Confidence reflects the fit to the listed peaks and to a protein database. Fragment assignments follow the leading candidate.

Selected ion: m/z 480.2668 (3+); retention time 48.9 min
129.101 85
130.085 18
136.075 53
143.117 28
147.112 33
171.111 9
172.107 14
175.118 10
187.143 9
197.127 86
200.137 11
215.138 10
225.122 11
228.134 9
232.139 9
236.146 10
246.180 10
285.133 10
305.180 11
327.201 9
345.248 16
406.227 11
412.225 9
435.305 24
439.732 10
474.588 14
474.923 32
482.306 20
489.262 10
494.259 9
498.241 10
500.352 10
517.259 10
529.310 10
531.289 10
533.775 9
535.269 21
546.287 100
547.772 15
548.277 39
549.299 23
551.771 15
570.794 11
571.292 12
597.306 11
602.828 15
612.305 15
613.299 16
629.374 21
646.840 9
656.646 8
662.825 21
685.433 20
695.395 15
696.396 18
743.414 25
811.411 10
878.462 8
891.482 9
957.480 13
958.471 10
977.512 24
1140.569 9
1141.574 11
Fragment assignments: 129.10 y1-H2O, 130.09 y1-NH3, 136.08 immonium Y, 147.11 y1, 246.18 y2, 345.25 y3, 474.59 p-NH3^3, 482.31 y4, 489.26 y8^2, 498.24 internal-NFHV, 531.29 b5-H2O, 547.77 b9^2, 549.30 b5, 570.79 y9^2, 571.29 y9^2 M+1, 597.31 b10^2, 629.37 y5, 646.84 b11^2, 743.41 y6, 957.48 b8, 977.51 y8, 1140.57 y9, 1141.57 y9 M+1
Interpretation: KGIYSFNFHVVK, probability 0.99
Elemental formula: C70H103N17O16; Intensity explained: 39%; Protein match: Cerebellin-1 (CBLN1, P23435); Residues: 109-120; Neutral mass: 1437.779 Da; Order not shown by the fragments: K1-I3

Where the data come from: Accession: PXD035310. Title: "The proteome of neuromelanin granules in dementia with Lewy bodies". The sample analysed here came from Homo sapiens. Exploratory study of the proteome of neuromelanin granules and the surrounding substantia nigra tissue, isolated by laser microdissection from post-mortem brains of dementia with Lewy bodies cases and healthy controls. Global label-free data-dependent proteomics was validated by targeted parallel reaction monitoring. The digestion used trypsin. The mass spectrometer used was Orbitrap Fusion Lumos, with HCD as the fragmentation method.